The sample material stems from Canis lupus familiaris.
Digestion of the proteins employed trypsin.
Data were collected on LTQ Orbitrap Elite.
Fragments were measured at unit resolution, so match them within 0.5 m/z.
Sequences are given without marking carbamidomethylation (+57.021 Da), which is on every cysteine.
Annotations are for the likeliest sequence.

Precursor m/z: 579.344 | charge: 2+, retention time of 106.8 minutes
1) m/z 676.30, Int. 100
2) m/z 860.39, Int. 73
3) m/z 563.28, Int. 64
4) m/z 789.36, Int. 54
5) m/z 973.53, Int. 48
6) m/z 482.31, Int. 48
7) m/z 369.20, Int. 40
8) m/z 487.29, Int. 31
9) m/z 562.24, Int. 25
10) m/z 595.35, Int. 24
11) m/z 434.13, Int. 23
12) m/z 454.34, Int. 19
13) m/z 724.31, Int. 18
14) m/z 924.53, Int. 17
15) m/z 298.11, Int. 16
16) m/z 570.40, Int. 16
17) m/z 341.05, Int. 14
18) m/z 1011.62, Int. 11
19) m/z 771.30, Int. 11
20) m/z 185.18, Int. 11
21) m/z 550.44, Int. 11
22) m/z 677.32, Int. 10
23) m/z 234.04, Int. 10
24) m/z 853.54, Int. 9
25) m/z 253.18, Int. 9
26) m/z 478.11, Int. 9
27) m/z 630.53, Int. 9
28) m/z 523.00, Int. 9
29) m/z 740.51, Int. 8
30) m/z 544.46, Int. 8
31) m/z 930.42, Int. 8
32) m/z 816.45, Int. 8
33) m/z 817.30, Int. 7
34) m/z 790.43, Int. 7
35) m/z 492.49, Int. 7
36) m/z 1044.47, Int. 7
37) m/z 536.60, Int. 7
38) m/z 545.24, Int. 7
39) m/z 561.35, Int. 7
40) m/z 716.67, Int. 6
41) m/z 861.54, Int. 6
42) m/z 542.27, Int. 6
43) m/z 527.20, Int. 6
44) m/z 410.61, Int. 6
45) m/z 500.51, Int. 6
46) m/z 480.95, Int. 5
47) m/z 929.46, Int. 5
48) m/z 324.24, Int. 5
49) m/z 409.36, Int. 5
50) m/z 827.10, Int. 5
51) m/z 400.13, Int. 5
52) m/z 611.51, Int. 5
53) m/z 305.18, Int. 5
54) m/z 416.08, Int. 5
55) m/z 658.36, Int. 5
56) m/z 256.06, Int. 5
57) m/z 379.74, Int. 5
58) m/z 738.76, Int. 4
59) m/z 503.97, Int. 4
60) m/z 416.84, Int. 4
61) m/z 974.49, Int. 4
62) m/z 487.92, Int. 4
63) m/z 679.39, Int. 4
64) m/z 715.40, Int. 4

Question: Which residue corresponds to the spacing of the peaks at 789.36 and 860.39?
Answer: They sit 71.03 apart, and that matches alanine (A) (residue mass 71.04).

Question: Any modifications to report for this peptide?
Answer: The answer is no.

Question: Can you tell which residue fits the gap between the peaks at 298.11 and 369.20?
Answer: Difference 71.09, in line with alanine (A) (residue mass 71.04).

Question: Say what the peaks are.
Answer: y2 234.04; y3 305.18; y4 434.13; y5 563.28; y6 676.30; y7 789.36; y8 860.39; y9 973.53; y9++ 487.29; y10 1044.47; y10++ 523.00; b2 185.18; b3 298.11; b4 369.20; b5 482.31; b6 595.35; b7 724.31; b8 853.54; b9 924.53; b10 1011.62; y4-H2O 416.08; y6-H2O 658.36; y7-H2O 771.30; a5 454.34; precursor-H2O++ 570.40; y6 M+1 677.32; y7 M+1 790.43; y8 M+1 861.54; y9 M+1 974.49

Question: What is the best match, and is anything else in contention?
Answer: IAIALLEEASK [99%]

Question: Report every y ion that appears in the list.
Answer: y2, y3, y4, y5, y6, y7, y8, y9 and y10.

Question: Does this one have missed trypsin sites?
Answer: Count: 0.

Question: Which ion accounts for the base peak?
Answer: m/z 676.30 is assigned as y6, that is, the last 6 residues (LEEASK), charge 1+.

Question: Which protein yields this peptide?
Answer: Choline transporter-like protein (SLC44A4, A0A8I3NPI6), residues 334 to 344.